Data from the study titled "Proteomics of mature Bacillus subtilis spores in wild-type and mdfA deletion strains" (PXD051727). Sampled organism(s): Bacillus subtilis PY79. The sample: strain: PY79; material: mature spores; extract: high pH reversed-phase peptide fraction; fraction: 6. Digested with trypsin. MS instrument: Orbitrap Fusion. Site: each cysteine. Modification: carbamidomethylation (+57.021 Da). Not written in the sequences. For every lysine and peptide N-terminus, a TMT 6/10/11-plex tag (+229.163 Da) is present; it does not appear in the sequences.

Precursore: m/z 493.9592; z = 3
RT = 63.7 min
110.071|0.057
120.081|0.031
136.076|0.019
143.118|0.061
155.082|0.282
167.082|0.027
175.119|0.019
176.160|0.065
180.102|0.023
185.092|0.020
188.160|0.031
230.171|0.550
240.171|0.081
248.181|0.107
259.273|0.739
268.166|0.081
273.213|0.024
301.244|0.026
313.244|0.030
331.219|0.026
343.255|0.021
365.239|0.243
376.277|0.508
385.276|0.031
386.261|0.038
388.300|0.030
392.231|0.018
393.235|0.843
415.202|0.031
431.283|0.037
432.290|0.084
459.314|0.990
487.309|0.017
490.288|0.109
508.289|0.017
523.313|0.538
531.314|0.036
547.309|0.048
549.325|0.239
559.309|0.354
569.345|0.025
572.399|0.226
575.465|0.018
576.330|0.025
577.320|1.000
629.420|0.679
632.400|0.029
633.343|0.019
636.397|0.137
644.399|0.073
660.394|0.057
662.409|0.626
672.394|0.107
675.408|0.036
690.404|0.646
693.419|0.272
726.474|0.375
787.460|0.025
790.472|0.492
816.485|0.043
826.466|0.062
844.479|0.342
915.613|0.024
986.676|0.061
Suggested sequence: YPSLPGIM(+15.99)K
Confidence: 0.99
Lower-ranked matches: -
Modifications: oxidation on M8
Elemental formula: C63[13C]8H116N12[15N]2O17S
Theoretical neutral mass: 1478.8573 Da
Matched intensity: 83%
Backbone bonds with an ion: 8 of 8
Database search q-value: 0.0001
From protein: Electron transfer flavoprotein subunit beta (etfB, P94550)
Location: 185-193
Species: Bacillus subtilis
Measured neutral mass: 1478.856 Da
Assignments: 136.076 (Imm-Y), 155.082 (int. PG), 167.082 (int. PS-H2O), 185.092 (int. PS), 230.171 (whole tag), 268.166 (int. LPG), 365.239 (a1+), 376.277 (y1+), 393.235 (b1+), 415.202 (int. PGIM(+15.99)), 459.314 (y2-CH4SO+), 490.288 (b2+), 523.313 (y2+), 549.325 (a3+), 559.309 (b3-H2O+), 572.399 (y3-CH4SO+), 577.320 (b3+), 629.420 (y4-CH4SO+), 636.397 (y3+), 662.409 (a4+), 672.394 (b4-H2O+), 675.408 (y4-H2O+), 690.404 (b4+), 693.419 (y4+), 726.474 (y5-CH4SO+), 787.460 (b5+), 790.472 (y5+), 816.485 (a6+), 826.466 (b6-H2O+), 844.479 (b6+)